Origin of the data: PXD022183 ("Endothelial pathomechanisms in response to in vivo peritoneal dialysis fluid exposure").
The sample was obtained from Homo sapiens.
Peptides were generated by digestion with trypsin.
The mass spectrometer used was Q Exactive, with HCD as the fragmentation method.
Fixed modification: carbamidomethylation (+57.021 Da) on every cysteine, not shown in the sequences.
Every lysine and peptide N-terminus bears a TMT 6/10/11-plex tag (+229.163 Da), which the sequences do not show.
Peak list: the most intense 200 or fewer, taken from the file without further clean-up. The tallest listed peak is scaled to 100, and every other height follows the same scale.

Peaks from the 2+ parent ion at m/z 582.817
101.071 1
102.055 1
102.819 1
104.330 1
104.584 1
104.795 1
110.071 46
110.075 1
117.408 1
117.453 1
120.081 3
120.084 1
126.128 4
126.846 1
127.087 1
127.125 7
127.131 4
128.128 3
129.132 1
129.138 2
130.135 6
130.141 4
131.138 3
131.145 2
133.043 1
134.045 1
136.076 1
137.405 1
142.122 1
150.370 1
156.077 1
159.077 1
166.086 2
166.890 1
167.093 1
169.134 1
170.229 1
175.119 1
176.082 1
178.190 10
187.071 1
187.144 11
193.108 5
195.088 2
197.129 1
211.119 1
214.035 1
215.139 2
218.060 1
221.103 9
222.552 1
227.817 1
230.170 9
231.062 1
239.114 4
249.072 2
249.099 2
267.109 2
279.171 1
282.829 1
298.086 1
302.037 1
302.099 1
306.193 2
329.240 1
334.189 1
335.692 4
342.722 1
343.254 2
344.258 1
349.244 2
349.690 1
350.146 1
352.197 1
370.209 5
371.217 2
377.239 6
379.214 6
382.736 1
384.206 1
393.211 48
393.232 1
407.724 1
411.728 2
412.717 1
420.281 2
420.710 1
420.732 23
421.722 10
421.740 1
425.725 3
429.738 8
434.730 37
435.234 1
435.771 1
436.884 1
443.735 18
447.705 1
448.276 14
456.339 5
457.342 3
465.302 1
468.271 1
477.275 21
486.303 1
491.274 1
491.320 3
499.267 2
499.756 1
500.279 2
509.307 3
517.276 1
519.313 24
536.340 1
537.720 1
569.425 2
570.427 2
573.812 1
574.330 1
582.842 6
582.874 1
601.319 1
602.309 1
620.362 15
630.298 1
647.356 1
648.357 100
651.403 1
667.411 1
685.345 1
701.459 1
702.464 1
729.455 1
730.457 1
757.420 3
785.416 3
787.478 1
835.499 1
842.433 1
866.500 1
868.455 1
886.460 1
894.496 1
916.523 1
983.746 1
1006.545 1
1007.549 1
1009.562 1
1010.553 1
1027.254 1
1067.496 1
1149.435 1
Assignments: 648.357 b4+, 393.211 b5++, 110.071 imm. H, 434.730 b6-H2O++, 519.313 b3+, 443.735 b6++, 620.362 a4+, 448.276 b2+, 187.144 internal-TI-CO, 230.170 intact tag, 221.103 internal-HT-H2O, 127.125 reporter, 377.239 b1+, 130.135 reporter, 126.128 reporter, 127.131 reporter, 130.141 reporter, 239.114 internal-HT, 785.416 b5+, 131.138 reporter, 491.320 a3+, 757.420 a5+, 120.081 imm. F, 128.128 reporter, 131.145 reporter, 129.138 reporter, 267.109 internal-EH, 215.139 internal-TI, 349.244 a1+, 499.267 y4-H2O+, 420.281 a2+, 249.099 internal-EH-H2O, 166.086 y1+, 500.279 b7++, 102.055 imm. E, 573.812 precursor-H2O++, 384.206 b5-H2O++, 491.274 b7-H2O++, 129.132 reporter, 868.455 b6-H2O+, 334.189 internal-HTI-H2O, 211.119 internal-HT-CO, 886.460 b6+, 352.197 internal-HTI, 279.171 y2+, 197.129 internal-TI-H2O, 435.234 b6-H2O++ isotope, 517.276 y4+
Suggested sequence: FAAEHTIF
Match probability: 98%
Alternative assignments: none in contention
Molecular formula: C53[13C]4H82N11[15N]O14
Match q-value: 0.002
Species: Homo sapiens
Measured neutral mass: 1163.619 Da